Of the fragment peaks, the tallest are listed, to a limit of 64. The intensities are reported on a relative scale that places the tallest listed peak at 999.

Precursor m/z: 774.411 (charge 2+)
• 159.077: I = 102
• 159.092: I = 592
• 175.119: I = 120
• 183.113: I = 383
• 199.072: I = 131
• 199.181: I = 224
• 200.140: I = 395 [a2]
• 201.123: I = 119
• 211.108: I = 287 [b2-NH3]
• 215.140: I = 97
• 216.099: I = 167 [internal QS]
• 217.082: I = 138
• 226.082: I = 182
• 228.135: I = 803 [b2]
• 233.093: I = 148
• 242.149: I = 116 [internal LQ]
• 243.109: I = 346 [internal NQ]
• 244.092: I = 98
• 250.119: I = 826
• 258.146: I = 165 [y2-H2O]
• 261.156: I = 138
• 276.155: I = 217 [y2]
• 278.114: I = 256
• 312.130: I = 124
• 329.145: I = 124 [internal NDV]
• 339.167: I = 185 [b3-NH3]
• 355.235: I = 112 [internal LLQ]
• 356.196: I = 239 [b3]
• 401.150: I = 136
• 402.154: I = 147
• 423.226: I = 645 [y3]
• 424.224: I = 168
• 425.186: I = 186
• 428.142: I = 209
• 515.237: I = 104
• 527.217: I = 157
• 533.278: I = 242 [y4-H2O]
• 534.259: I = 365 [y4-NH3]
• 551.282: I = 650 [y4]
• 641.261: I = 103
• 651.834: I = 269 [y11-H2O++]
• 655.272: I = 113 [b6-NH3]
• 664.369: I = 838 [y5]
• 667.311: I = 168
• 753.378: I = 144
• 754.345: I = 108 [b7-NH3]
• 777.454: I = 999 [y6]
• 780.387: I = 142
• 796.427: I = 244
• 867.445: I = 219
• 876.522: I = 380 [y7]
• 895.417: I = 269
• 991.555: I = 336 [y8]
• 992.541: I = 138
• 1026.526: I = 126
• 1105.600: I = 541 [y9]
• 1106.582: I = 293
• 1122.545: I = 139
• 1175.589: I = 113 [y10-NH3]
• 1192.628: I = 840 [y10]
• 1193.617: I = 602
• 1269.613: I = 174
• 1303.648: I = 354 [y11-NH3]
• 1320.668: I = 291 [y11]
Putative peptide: LNQSNDVLLQFEK, 0.99
PTMs: none
Molecular formula: C68H110N18O23
Calculated mass: 1546.7991 Da
Bonds covered: 10 of 12
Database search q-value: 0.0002
Stretches of unproven order: L1-N2, E12-K13

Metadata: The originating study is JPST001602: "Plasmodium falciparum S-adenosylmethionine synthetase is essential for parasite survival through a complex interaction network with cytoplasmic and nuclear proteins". The sample: organism: Plasmodium falciparum; strain: NF54; extract: streptavidin pull-down of biotinylated proteins; method: nanoLC-MS/MS Orbitrap Exploris 480 DDA positive mode. Protease used: trypsin. Note that fragmentation was by HCD.